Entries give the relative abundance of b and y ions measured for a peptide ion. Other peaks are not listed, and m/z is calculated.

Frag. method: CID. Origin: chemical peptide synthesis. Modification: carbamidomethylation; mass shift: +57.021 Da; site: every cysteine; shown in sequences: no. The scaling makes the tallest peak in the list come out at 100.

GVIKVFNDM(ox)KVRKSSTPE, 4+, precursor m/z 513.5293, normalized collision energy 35
148.06, int 3 y1
157.10, int 9 b2
245.11, int 49 y2
249.18, int 3 b5^2+
270.18, int 5 b3
301.83, int 2 y8^3+
344.53, int 2 y9^3+
346.16, int 2 y3
393.54, int 61 y10^3+
398.28, int 7 b4
402.71, int 4 y7^2+
416.57, int 2 b11^3+
431.89, int 8 y11^3+
433.19, int 2 y4
452.25, int 9 y8^2+
468.60, int 8 b12^3+
469.90, int 48 y12^3+
516.30, int 2 y9^2+
518.92, int 2 y13^3+
520.22, int 2 y5
540.31, int 8 b14^3+
551.95, int 29 y14^3+
574.81, int 9 b10^2+
589.81, int 27 y10^2+
594.65, int 100 y15^3+
603.00, int 64 b16^3+
624.34, int 11 b11^2+
635.35, int 79 b17^3+
644.41, int 7 b6
647.33, int 32 y11^2+
648.32, int 10 y6
665.36, int 3 y17^3+
702.40, int 4 b12^2+
704.35, int 24 y12^2+
758.46, int 3 b7
766.44, int 3 b13^2+
777.88, int 27 y13^2+
804.42, int 3 y7
809.96, int 6 b14^2+
827.42, int 70 y14^2+
853.47, int 1 b15^2+
873.48, int 24 b8
891.46, int 2 y15^2+
903.49, int 1 y8
904.00, int 1 b16^2+
1020.52, int 1 b9
1148.61, int 1 b10
1178.62, int 1 y10
1247.68, int 1 b11

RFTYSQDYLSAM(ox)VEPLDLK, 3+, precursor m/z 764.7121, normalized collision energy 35
260.20, int 9 y2
293.18, int 1 y5^2+
304.18, int 1 b2
328.16, int 1 b5^2+
375.22, int 10 y3
392.19, int 1 b6^2+
405.22, int 3 b3
407.24, int 1 y7^2+
480.76, int 12 y8^2+
488.31, int 2 y4
516.28, int 9 y9^2+
531.24, int 10 b8^2+
559.79, int 27 y10^2+
568.29, int 6 b4
585.36, int 80 y5
587.78, int 17 b9^2+
616.33, int 11 y11^2+
631.30, int 15 b10^2+
655.32, int 4 b5
666.81, int 9 b11^2+
697.87, int 7 y12^2+
714.40, int 76 y6
740.33, int 62 b12^2+
755.38, int 38 y13^2+
783.38, int 7 b6
789.87, int 56 b13^2+
813.47, int 37 y7
819.41, int 2 y14^2+
854.39, int 100 b14^2+
862.92, int 3 y15^2+
898.41, int 13 b7
902.91, int 6 b15^2+
944.46, int 3 y16^2+
959.46, int 21 b16^2+
960.51, int 40 y8
994.98, int 4 y17^2+
1031.54, int 17 y9
1061.47, int 14 b8
1068.51, int 2 y18^2+
1118.58, int 25 y10
1174.55, int 23 b9
1231.66, int 4 y11
1261.58, int 6 b10
1332.62, int 4 b11
1394.72, int 1 y12
1479.66, int 1 b12
1509.75, int 1 y13
1578.73, int 1 b13
1707.77, int 2 b14

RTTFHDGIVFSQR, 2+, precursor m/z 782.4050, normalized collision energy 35
258.16, int 1 b2
303.18, int 2 y2
359.20, int 1 b3
375.22, int 1 y6^2+
379.68, int 1 b6^2+
390.21, int 2 y3
408.19, int 1 b7^2+
461.24, int 1 y8^2+
464.74, int 3 b8^2+
506.27, int 2 b4
514.27, int 8 b9^2+
537.28, int 4 y4
587.80, int 2 b10^2+
603.31, int 4 y10^2+
631.32, int 1 b11^2+
636.35, int 5 y5
643.33, int 5 b5
695.35, int 4 b12^2+
704.35, int 3 y12^2+
758.36, int 90 b6
806.45, int 100 y7
815.38, int 1 b7
921.48, int 7 y8
928.46, int 5 b8
1027.53, int 6 b9
1058.54, int 4 y9
1174.60, int 6 b10
1205.61, int 1 y10
1261.63, int 2 b11
1306.65, int 2 y11
1389.69, int 6 b12
1407.70, int 6 y12

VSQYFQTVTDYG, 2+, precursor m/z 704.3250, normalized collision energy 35
239.10, int 17 y2
315.17, int 3 b3
354.13, int 7 y3
455.18, int 48 y4
478.23, int 19 b4
554.25, int 20 y5
625.30, int 41 b5
655.29, int 99 y6
753.36, int 100 b6
783.35, int 52 y7
854.40, int 16 b7
930.42, int 23 y8
953.47, int 84 b8
1054.52, int 12 b9
1093.48, int 4 y9
1169.55, int 28 b10
1221.54, int 1 y10

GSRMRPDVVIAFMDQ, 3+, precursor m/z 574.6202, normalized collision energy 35
262.10, int 11 y2
301.16, int 1 b3
343.18, int 1 b6^2+
393.14, int 13 y3
432.20, int 1 b4
450.23, int 2 b8^2+
499.76, int 6 b9^2+
540.21, int 11 y4
556.31, int 33 b10^2+
588.30, int 1 b5
591.82, int 21 b11^2+
611.25, int 5 y5
645.83, int 1 y11^2+
665.36, int 79 b12^2+
685.36, int 1 b6
711.35, int 1 y12^2+
724.33, int 3 y6
730.88, int 98 b13^2+
788.39, int 100 b14^2+
789.40, int 32 y13^2+
800.38, int 1 b7
823.40, int 1 y7
832.92, int 1 y14^2+
899.45, int 1 b8
922.47, int 1 y8
1037.50, int 1 y9